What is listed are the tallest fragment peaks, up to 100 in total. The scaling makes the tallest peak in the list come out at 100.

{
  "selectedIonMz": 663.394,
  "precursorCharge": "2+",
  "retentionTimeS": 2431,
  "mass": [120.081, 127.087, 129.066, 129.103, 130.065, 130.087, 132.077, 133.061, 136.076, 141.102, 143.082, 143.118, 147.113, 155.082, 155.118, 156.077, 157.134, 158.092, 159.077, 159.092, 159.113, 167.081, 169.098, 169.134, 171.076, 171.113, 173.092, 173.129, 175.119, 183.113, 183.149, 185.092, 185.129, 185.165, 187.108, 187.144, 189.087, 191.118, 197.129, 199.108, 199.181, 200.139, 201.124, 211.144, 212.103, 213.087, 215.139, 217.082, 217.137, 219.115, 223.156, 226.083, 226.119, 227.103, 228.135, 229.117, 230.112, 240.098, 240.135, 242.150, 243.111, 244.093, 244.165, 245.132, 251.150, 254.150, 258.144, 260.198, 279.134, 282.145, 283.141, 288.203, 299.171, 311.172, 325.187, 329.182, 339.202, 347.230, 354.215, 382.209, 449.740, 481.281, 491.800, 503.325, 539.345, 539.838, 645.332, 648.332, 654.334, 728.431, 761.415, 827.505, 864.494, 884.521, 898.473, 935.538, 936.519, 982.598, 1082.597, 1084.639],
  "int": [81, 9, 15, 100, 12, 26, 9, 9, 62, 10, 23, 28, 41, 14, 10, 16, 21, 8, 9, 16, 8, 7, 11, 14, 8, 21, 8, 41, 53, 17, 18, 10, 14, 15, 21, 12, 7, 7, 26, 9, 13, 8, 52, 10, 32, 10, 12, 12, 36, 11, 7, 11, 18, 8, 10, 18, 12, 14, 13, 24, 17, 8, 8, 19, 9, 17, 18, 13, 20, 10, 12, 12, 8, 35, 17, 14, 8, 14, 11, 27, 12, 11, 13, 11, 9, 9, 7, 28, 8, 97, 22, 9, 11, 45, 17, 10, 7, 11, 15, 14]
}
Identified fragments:
147.113 y1
260.198 y2
347.230 y3
503.325 y5
728.431 y7
827.505 y8
884.521 y9
1084.639 y11
143.082 b2
242.150 b3
329.182 b4
129.103 y1-H2O
130.087 y1-NH3
311.172 b4-H2O
481.281 b6-H2O
240.135 AVS-H2O internal
254.150 GVP internal
258.144 AVS internal
283.141 PQG internal
325.187 VPQ internal
382.209 GVPQ internal
Putative peptide: AAVSIGVPQGVSLK
Assignment confidence: very strong, 99%
Mods: none
Monoisotopic mass: 1324.7715 Da
Backbone bonds with an ion: 10 of 13
From protein: DnaJ homolog subfamily C member 11 (Dnajc11, Q5U458)
Taxon: Mus musculus

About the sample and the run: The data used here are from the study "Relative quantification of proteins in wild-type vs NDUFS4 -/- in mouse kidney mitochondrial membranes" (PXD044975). Species of origin: Mus musculus. Experimental condition: material: kidney mitochondrial membranes; genotype: wild type; health: healthy; time: age 4-5 weeks. The digesting enzyme was trypsin. These are HCD spectra acquired on Q Exactive HF.